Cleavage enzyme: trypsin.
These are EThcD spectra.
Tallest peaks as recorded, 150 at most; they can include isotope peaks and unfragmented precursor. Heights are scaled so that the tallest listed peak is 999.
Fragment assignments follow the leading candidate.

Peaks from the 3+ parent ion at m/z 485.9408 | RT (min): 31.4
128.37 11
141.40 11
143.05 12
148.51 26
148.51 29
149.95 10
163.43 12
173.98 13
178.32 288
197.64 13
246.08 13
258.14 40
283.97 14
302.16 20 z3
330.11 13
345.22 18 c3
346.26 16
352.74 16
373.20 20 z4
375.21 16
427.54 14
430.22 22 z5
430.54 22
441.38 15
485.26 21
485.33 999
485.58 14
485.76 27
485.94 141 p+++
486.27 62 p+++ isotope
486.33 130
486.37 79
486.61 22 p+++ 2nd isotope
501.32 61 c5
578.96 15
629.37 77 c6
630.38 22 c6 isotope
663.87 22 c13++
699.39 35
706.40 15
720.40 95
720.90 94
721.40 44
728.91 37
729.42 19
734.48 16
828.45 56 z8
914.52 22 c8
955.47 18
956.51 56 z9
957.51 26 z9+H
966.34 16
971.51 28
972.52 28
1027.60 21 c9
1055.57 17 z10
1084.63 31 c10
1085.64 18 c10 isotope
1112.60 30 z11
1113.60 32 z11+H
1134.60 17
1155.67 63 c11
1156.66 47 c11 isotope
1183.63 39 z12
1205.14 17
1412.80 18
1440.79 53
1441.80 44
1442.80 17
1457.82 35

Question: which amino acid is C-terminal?
Lysine, symbol K.

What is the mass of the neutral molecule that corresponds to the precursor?
From (m/z − 1.00728) × 3 we get 1454.801 Da.

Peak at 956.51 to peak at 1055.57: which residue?
The gap equals 99.06 and corresponds to valine (V), which has a residue mass of 99.07.

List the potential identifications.
QKAGVQVWLGANGK 99%

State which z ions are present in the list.
z3, z4, z5, z8, z9, z10, z11 and z12.

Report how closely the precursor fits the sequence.
Taking 485.9404 as the calculated m/z, the error equals +0.8 ppm.

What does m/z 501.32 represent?
Assignment for m/z 501.32: c5, i.e. the first 5 residues (QKAGV), charge 1+.